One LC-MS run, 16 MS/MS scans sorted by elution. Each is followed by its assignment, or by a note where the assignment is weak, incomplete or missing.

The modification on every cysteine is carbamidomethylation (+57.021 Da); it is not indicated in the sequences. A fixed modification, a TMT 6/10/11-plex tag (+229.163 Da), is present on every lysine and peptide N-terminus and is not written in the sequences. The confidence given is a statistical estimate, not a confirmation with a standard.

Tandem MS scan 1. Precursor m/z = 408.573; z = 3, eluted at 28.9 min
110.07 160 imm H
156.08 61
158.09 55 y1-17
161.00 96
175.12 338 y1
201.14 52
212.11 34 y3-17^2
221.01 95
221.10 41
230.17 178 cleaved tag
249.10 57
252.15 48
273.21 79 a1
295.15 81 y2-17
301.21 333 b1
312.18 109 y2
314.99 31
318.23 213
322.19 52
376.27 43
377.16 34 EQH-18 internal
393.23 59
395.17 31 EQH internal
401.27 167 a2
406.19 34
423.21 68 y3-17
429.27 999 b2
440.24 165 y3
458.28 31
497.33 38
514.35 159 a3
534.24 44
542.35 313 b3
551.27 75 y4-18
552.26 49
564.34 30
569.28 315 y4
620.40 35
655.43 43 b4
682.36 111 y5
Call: AQLLEQHR
Chance of being right: 99%
Other possibilities: none in contention

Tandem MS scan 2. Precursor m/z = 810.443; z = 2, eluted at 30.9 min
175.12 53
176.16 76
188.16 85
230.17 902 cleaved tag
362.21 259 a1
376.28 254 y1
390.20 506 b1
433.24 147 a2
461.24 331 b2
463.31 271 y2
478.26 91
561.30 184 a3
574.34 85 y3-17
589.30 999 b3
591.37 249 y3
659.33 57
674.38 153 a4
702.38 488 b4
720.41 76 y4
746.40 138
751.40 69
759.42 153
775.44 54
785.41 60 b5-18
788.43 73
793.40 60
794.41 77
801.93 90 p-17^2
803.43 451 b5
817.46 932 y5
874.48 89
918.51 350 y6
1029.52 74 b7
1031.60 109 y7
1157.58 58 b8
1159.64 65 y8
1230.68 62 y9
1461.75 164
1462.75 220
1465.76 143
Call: CAQITPEQSK
Chance of being right: 99%
Other possibilities: none in contention

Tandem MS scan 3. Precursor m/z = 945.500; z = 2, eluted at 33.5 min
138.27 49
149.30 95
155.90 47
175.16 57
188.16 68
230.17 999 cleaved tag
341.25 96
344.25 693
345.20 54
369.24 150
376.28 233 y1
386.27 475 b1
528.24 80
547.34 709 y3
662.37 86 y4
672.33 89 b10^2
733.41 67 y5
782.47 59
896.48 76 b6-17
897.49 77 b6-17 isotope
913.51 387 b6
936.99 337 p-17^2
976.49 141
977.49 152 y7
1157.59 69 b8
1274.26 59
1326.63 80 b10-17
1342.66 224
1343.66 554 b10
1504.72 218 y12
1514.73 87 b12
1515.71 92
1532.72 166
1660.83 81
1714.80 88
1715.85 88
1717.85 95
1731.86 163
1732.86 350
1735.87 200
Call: RPAMLDN[Deamidated]EADGNK
Chance of being right: 65%
Other possibilities: RPAMLDNEADGNK selected as M+1 (confidence 25%)

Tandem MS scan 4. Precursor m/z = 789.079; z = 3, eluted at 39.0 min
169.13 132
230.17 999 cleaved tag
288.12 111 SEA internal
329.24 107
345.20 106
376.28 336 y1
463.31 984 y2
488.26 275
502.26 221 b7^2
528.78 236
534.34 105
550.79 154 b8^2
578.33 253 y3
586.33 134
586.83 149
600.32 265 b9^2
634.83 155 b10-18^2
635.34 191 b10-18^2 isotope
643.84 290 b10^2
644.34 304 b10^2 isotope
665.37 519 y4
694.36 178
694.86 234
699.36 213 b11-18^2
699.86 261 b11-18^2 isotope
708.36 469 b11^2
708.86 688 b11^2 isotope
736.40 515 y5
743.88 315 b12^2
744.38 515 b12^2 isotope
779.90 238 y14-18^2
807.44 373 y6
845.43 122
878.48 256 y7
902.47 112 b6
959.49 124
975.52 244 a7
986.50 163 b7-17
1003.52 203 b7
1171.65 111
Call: MRPSSNTPVSEAAAASDSK selected as M+1
Chance of being right: 99%
Other possibilities: none in contention

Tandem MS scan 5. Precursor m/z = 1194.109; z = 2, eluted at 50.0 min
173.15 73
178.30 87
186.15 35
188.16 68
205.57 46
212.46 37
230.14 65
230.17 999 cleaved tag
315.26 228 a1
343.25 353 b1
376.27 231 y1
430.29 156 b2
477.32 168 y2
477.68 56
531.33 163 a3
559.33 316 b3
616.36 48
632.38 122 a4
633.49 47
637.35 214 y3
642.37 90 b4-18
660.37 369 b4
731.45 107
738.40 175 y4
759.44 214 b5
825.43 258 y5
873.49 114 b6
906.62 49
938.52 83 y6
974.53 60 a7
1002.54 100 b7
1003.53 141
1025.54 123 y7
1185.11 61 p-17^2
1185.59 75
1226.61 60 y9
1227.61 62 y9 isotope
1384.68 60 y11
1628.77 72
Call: LSETVNEGTSNSLSTCTK selected as M+1
Chance of being right: 75%
Other possibilities: LSETVNEGTSN[Deamidated]SLSTCTK (confidence 20%)

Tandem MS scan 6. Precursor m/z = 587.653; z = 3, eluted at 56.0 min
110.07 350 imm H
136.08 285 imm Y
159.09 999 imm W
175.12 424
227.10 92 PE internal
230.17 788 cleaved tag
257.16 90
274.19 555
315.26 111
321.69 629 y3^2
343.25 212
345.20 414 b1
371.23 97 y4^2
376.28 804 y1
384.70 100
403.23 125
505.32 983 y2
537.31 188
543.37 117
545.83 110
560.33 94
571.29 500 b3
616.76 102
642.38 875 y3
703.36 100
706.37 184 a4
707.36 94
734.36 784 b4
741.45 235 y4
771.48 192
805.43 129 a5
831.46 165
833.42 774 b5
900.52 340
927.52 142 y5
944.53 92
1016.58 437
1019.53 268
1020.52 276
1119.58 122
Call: DPEYVWVHEK selected as M+1
Chance of being right: 99%
Other possibilities: none in contention

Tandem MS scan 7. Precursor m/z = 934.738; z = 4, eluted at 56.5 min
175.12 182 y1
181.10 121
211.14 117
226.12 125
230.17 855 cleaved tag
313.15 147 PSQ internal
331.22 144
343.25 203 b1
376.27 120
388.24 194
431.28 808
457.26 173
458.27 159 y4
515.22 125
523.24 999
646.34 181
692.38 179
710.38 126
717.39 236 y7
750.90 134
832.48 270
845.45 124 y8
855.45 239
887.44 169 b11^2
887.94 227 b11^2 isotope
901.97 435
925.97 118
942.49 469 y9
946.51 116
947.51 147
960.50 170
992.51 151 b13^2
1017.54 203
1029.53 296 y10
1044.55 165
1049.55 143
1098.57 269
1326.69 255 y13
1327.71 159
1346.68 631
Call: LHDDEAM[Oxidation]ETEKPLLPSQPTVSPQASTPVSR selected as M+1
Chance of being right: 90%
Other possibilities: none in contention

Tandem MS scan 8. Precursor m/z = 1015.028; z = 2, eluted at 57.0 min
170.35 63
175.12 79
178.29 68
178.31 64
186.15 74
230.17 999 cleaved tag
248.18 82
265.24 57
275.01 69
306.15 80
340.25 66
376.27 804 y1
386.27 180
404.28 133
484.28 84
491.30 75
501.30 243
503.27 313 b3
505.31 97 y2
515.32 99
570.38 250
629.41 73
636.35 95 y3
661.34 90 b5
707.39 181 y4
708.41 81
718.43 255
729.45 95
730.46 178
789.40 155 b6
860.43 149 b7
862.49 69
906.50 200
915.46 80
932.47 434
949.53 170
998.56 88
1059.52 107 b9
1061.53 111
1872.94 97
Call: GTDASQAAQYVAMEK selected as M+1
Chance of being right: 99%
Other possibilities: none in contention

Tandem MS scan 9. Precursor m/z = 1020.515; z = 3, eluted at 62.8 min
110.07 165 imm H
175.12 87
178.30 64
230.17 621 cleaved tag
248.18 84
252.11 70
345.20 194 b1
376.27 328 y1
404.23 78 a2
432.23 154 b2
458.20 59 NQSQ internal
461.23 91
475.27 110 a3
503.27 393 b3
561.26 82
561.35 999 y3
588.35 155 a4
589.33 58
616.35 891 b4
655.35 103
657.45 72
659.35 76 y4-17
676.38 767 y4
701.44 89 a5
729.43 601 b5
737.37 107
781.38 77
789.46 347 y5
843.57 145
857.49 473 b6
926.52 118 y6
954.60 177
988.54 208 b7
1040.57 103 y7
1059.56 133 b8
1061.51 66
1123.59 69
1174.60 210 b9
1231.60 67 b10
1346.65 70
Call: DSALIQMADGNQSQLAM[Oxidation]NHLN[Deamidated]GQK
Chance of being right: 99%
Other possibilities: none in contention

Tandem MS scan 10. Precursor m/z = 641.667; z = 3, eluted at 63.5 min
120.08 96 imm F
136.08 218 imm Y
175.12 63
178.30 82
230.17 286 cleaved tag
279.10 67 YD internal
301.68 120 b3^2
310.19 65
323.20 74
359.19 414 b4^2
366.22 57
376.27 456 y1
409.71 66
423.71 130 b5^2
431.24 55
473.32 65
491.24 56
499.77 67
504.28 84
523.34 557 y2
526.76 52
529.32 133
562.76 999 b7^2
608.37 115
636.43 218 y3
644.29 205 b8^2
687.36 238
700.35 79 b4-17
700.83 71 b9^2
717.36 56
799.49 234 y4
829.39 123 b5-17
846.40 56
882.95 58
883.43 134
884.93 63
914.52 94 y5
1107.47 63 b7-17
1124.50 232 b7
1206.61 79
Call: TRDDEYDYLFK
Chance of being right: 99%
Other possibilities: none in contention

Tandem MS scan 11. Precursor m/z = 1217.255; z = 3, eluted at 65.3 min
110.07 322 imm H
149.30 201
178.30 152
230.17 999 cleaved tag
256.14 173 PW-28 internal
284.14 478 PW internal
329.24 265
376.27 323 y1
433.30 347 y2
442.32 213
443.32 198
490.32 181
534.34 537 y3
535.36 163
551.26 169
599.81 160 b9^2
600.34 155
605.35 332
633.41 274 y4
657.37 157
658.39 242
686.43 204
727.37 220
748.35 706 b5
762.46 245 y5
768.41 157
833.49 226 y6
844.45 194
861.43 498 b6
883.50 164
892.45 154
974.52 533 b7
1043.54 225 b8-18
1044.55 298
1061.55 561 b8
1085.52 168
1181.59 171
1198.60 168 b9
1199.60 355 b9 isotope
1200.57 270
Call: CTAGEILSHPWVSDDASQENNM[Oxidation]QAEVTGK selected as M+1
Chance of being right: 75%
Other possibilities: CTAGEILSHPW[Oxidation]VSDDASQENNMQAEVTGK selected as M+1 (confidence 5%); none of these (confidence 20%)

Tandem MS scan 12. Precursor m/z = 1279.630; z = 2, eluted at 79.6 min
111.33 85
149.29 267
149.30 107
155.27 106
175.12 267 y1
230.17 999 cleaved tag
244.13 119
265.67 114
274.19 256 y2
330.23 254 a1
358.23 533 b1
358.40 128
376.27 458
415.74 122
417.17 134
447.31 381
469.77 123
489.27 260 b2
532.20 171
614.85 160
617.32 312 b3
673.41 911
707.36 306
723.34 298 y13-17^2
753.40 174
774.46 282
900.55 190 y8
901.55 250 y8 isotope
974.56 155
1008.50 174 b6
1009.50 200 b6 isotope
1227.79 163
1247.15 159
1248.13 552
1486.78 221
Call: QMQYLDSM[Oxidation]NGEDLLLTGEVR selected as M+1
Chance of being right: 90%
Other possibilities: none in contention

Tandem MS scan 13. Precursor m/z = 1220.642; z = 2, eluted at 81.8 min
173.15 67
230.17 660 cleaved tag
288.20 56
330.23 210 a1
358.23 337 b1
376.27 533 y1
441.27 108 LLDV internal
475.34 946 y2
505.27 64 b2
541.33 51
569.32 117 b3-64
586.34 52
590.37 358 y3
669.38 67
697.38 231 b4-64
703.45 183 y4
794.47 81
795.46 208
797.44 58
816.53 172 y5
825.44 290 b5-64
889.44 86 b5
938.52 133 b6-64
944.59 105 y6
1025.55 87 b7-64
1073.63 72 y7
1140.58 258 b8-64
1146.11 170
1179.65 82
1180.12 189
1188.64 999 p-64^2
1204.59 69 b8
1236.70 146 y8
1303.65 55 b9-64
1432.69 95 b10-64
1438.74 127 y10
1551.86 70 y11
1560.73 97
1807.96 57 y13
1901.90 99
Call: QM[Oxidation]QQQLSDYEQLLDVK
Chance of being right: 99%
Other possibilities: none in contention

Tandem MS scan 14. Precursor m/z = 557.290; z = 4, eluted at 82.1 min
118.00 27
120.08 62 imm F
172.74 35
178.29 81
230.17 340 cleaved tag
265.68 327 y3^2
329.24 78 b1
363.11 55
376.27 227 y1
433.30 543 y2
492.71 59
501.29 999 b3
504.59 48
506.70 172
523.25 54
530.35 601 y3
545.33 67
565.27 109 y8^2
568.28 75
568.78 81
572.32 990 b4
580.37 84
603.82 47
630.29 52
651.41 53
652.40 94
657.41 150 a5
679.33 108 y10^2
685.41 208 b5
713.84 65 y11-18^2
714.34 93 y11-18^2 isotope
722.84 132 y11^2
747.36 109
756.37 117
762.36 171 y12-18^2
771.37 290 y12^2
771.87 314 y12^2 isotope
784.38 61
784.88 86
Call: VGDAIPSVEVFEGEPGK, carrying a calcium ion in place of two protons (+37.947 Da) at an undetermined site
Chance of being right: 90%
Other possibilities: none in contention

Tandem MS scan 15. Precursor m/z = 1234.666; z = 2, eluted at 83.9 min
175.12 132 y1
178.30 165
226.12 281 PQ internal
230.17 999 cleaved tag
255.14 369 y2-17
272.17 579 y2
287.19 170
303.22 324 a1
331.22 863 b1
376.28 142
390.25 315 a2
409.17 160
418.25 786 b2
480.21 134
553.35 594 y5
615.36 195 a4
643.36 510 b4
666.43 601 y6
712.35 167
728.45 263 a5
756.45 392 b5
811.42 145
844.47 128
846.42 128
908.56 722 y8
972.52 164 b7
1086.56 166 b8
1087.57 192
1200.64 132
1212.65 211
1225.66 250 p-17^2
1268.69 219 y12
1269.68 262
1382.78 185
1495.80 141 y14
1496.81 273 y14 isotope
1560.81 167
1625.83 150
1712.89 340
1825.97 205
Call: TSPQLSENLGTSDLELPAIPR selected as M+1
Chance of being right: 99%
Other possibilities: none in contention

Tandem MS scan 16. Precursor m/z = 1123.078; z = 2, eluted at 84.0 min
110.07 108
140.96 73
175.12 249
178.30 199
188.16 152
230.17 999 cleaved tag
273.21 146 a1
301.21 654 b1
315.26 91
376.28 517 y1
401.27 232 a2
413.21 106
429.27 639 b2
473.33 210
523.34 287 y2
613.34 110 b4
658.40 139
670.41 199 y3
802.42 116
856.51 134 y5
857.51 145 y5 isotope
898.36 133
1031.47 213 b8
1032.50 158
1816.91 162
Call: AQPSSSEDELDSVFFK selected as M+1
Chance of being right: 99%
Other possibilities: none in contention

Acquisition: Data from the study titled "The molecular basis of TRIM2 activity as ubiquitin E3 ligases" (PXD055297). The study's record names Homo sapiens and Mus musculus. The study identifies ubiquitination substrates of the E3 ligase TRIM2 with ubiquitin-specific proximity labelling and TMT proteomics in transfected HEK293-T cells, maps TMEM106B ubiquitination sites and interactors, and profiles the full proteome of wild type versus TRIM2/TRIM3 double knockout mouse stem cell-derived neurons. Experimental condition: method: TMT isobaric labelling, high pH reversed-phase fractionation, nanoLC-MS/MS DDA; fraction: fraction 10. Enzyme: trypsin. MS2 fragmentation method: HCD.